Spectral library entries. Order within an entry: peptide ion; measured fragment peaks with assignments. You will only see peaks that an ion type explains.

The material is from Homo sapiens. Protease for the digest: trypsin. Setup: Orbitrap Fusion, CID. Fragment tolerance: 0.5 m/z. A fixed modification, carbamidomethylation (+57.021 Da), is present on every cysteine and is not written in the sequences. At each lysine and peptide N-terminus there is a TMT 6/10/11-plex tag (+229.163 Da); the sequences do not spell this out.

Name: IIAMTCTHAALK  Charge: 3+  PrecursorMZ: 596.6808
mz:759.3 int:7 [b5]
mz:723.6 int:18 [y11^2]
mz:707.1 int:84 [b11^2]
mz:658.4 int:14 [b4]
mz:650.7 int:99 [b10^2]
mz:632.5 int:31 [y4 iso1]
mz:631.4 int:72 [y4]
mz:615.2 int:89 [b9^2]
mz:591.1 int:34 [parent-H2O^3]
mz:579.7 int:74 [b8^2]
mz:566.2 int:36 [y8^2]
mz:561.6 int:39 [y3 iso1]
mz:560.5 int:100 [y3]
mz:543.4 int:8 [y3-NH3]
mz:527.4 int:10 [b3]
mz:490.4 int:20 [y2 iso1]
mz:489.4 int:53 [y2]
mz:456.4 int:8 [b2]
mz:435.3 int:7 [y6^2]
mz:377.3 int:20 [y1 iso1]
mz:376.3 int:65 [y1]
Estimated probability: 99%

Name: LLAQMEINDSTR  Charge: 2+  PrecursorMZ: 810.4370
mz:1278.3 int:22 [y11 iso1]
mz:1277.4 int:72 [y11]
mz:1258.6 int:19 [b9 iso1]
mz:1257.5 int:87 [b9]
mz:1165.4 int:14 [y10 iso1]
mz:1164.3 int:77 [y10]
mz:1142.5 int:14 [b8]
mz:1093.4 int:39 [y9]
mz:1028.6 int:40 [b7]
mz:965.2 int:43 [y8]
mz:915.7 int:87 [b6]
mz:898.7 int:12 [b6-NH3]
mz:834.5 int:39 [y7]
mz:801.6 int:100 [parent-H2O^2]
mz:786.4 int:39 [b5]
mz:768.6 int:20 [b5-H2O]
mz:706.4 int:12 [y6 iso1]
mz:705.3 int:55 [y6]
mz:655.5 int:56 [b4]
mz:592.4 int:15 [y5]
mz:527.4 int:34 [b3]
mz:456.4 int:45 [b2]
mz:363.2 int:52 [y3]
mz:343.3 int:45 [b1]
mz:315.3 int:15 [a1]
Estimated probability: 99%

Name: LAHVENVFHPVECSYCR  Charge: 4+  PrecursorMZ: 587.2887
mz:1139.4 int:14 [b8]
mz:1070.2 int:17 [y8]
mz:898.6 int:18 [y14^2]
mz:875.3 int:13 [y6 iso1]
mz:874.1 int:44 [y6]
mz:849.2 int:51 [y13^2]
mz:784.5 int:48 [y12^2]
mz:745.2 int:16 [y5]
mz:677.8 int:8 [y10^2]
mz:645.0 int:7 [y15^3]
mz:639.1 int:67 [b9^2]
mz:604.4 int:8 [y9^2]
mz:570.5 int:27 [b8^2]
mz:552.4 int:9 [b3 iso1]
mz:551.3 int:36 [b3]
mz:536.0 int:100 [y8^2]
mz:534.6 int:23 [b12^3]
mz:497.0 int:40 [b7^2]
mz:491.9 int:34 [b11^3]
mz:458.9 int:11 [b10^3]
mz:447.5 int:27 [b6^2]
mz:426.3 int:15 [b9^3]
mz:414.3 int:17 [b2]
mz:390.4 int:18 [b5^2]
mz:343.3 int:7 [b1]
mz:326.0 int:12 [b4^2]
mz:276.4 int:21 [b3^2]
Estimated probability: 99%

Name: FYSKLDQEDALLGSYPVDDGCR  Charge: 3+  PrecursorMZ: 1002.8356
mz:1794.8 int:7 [y16]
mz:1423.6 int:11 [y13 iso1]
mz:1422.7 int:18 [y13]
mz:1416.8 int:8 [b21^2]
mz:1351.6 int:7 [y12]
mz:1308.4 int:34 [b19^2]
mz:1250.5 int:20 [b18^2]
mz:1239.3 int:13 [y11 iso1]
mz:1238.3 int:20 [y11]
mz:1126.3 int:22 [y10 iso1]
mz:1125.2 int:43 [y10]
mz:1095.0 int:15 [b15^2]
mz:1085.9 int:27 [b15-H2O^2]
mz:1068.2 int:9 [y9]
mz:1013.7 int:9 [b14^2]
mz:985.4 int:18 [b4 iso1]
mz:984.3 int:26 [b4]
mz:982.3 int:9 [y8 iso1]
mz:981.2 int:31 [y8]
mz:969.9 int:33 [b13^2]
mz:966.4 int:8 [b4-H2O]
mz:960.8 int:12 [b13-H2O^2]
mz:941.5 int:66 [b12^2]
mz:885.0 int:92 [b11^2]
mz:876.0 int:7 [b11-H2O^2]
mz:828.4 int:58 [b10^2]
mz:819.2 int:9 [y7 iso1]
mz:818.2 int:27 [y7]
mz:793.0 int:100 [b9^2]
mz:735.3 int:8 [b8^2]
mz:606.9 int:67 [b6^2]
mz:507.1 int:12 [y4]
Estimated probability: 99%

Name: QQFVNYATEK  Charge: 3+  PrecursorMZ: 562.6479
mz:846.3 int:13 [b5]
mz:733.4 int:8 [b4 iso1]
mz:732.4 int:12 [b4]
mz:677.5 int:10 [y4]
mz:659.3 int:17 [y4-H2O]
mz:656.0 int:14 [b9^2 or y9-H2O^2]
mz:633.3 int:9 [b3]
mz:607.4 int:12 [y3 iso1]
mz:606.3 int:35 [y3]
mz:591.3 int:17 [b8^2]
mz:556.8 int:79 [parent-H2O^3]
mz:527.4 int:26 [y7^2]
mz:505.8 int:100 [b6^2]
mz:424.0 int:7 [b5^2]
mz:377.2 int:11 [y1 iso1]
mz:376.3 int:42 [y1]
mz:330.3 int:14 [a1]
Estimated probability: 99%